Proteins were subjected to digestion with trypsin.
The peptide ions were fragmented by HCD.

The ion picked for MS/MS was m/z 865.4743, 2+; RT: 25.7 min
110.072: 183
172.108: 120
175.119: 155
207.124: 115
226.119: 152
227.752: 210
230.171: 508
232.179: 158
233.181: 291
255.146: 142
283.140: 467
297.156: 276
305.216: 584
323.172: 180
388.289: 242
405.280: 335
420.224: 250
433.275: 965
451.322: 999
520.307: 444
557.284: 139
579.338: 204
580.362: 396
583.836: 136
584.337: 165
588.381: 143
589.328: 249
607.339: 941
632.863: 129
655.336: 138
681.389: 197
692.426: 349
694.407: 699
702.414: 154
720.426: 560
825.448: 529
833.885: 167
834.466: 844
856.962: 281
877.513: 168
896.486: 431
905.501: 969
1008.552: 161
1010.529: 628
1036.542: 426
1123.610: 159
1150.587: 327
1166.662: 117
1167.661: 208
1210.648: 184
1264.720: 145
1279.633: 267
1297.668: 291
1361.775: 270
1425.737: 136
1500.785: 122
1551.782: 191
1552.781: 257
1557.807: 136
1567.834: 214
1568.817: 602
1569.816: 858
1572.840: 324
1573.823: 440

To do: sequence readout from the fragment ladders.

Precursor m/z = 865.4743, charge = 2+, neutral mass = 1728.934 Da.

y series (read from the C-terminus; start 19.018, water plus a proton):
y1 451.322: +432.304 = K(+304.21)
y2 580.362: +129.040 = E
y3 694.407: +114.045 = N
y4 825.448: +131.041 = M
y5 896.486: +71.038 = A
y6 1010.529: +114.043 = N
y7 1123.610: +113.081 = L/I
y8 1210.648: +87.038 = S
y9 1297.668: +87.020 = S
Delta (MH+ - last y): 432.27 = Q with the terminal +304.21

From a start of one proton (1.007), the b ions read from the N-terminal end:
b1 433.275: +432.268 = Q with the terminal +304.21
b2 520.307: +87.032 = S
b3 607.339: +87.032 = S
b4 720.426: +113.087 = L/I
b5 834.466: +114.040 = N
b6 905.501: +71.035 = A
b7 1036.542: +131.041 = M
b8 1150.587: +114.045 = N
b9 1279.633: +129.046 = E
Last b -> MH+ - H2O (whole peptide): 432.30 = K(+304.21)

The sequence assigned to this spectrum is [+304.2071]-QSSINAMNEK[+304.2071], and its computed mass is 1728.933 Da. Note that the steps do not separate L from I.

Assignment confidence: 0.99
Marked peaks: whole tag (305.216) | a1 (405.280) | b1 (433.275) | y1 (451.322) | b2 (520.307) | a3 (579.338) | y2 (580.362) | b3-H2O (589.328) | b3 (607.339) | a4 (692.426) | y3 (694.407) | b4-H2O (702.414) | b4 (720.426) | y4 (825.448) | b5 (834.466) | precursor-NH3++ (856.962) | a6 (877.513) | y5 (896.486) | b6 (905.501) | a7 (1008.552) | y6 (1010.529) | b7 (1036.542) | y7 (1123.610) | b8 (1150.587) | y8 (1210.648) | b9 (1279.633) | y9 (1297.668)